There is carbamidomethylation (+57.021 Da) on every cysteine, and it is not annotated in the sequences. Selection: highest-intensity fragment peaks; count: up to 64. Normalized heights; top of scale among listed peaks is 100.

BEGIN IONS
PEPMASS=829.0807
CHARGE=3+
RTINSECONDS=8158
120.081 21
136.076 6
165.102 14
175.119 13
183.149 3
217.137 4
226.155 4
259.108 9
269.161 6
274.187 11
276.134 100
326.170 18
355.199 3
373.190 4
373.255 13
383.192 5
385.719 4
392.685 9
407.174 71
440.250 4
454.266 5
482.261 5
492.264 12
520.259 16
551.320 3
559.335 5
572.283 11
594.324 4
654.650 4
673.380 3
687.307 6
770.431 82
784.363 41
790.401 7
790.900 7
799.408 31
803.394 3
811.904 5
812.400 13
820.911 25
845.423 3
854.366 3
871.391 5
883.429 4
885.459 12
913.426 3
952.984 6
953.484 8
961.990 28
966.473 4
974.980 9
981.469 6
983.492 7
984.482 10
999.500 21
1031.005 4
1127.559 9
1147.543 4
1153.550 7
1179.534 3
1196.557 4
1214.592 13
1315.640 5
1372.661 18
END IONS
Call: FQMIPLDPK(carb)GTSQNDPNWVVR
Confidence: very likely
Calculated monoisotopic mass: 2484.2220 Da
Precursor mass error: -0.7 ppm
Bond coverage: 16 of 20
Protein: Thrombospondin-1 (THBS1, P07996)
Measured neutral mass: 2484.220 Da
Stretches of unproven order: F1-Q2, P5-D7, P8-K9
Fragment ions:
175.119,y1 +R
274.187,y2 +V
373.255,y3 +V
559.335,y4 +W
673.380,y5 +N
770.431,y6 +P
385.719,y6^2
885.459,y7 +D
999.500,y8 +N
1127.559,y9 +Q
1214.592,y10 +S
1315.640,y11 +T
1372.661,y12 +G
820.911,y14^2 +PK(carb)
983.492,y17^2 +PLD
276.134,b2 +FQ
407.174,b3 +M
520.259,b4 +I
845.423,b7 +PLD
811.904,y14-H2O^2
812.400,y14-NH3^2
974.980,y17-NH3^2
259.108,b2-NH3
1147.543,b20-NH3^2
492.264,a4
269.161,internal-PK(carb)
326.170,internal-PLD
373.190,internal-QMI
594.324,internal-PLDPK(carb)
120.081,immonium F

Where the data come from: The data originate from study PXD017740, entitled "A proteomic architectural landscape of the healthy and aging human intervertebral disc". The sample was prepared from Homo sapiens. Enzyme used for proteolysis: trypsin. The spectra come from Orbitrap Fusion Lumos, and fragmentation was by HCD.